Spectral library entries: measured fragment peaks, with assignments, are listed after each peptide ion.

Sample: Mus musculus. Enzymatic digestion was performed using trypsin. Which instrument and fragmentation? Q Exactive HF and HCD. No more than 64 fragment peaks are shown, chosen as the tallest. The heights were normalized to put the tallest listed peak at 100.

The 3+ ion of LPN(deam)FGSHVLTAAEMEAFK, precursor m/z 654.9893
120.081 100 [imm F]
129.102 58 [y1-H2O+]
130.086 30 [y1-NH3+]
136.075 32
143.080 5
143.117 20
147.112 46 [y1+]
159.091 32
171.113 10
173.128 18
175.118 16
183.149 17 [a2+]
185.165 7
199.107 11
199.180 15
201.123 12
204.133 5
211.144 5 [b2+]
213.086 16
215.138 13
218.150 6
227.102 20
235.109 5
244.164 5
249.124 5
263.137 16
269.160 6
294.152 13
294.181 15 [y2+]
304.955 6
304.990 4
307.139 15
310.176 5
321.136 14
332.125 5 [internal AEM]
333.192 5
363.680 5
365.217 12 [y3+]
370.670 12
376.259 31
382.187 6
394.134 6
400.198 9
427.214 5 [b8++]
440.259 13
480.237 11
493.251 6
494.261 5 [y4+]
498.192 11
526.188 18
537.314 39
556.284 12
599.299 5
625.299 14 [y5+]
641.263 24 [internal PN(deam)FGSH]
643.282 5
712.338 10
740.335 6
743.370 5
754.345 17 [b7+]
825.381 16 [y7+]
896.416 13 [y8+]
997.468 20 [y9+]
1110.547 20 [y10+]
Estimated confidence: fairly high, 90%